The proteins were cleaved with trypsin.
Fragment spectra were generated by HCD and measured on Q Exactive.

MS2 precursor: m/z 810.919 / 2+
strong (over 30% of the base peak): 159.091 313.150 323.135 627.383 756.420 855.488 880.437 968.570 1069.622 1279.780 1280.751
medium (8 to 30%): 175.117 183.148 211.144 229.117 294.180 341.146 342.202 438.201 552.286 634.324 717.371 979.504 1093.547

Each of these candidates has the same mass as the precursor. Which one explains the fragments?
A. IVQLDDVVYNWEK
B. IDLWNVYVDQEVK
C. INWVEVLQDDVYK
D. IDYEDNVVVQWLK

The answer is B.

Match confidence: confident
Labelled peaks: y6 717.371 | y7 +Y 880.437 | y8 +V 979.504 | y9 +N 1093.547 | b2 +ID 229.117 | b3 +L 342.202 | immonium W 159.091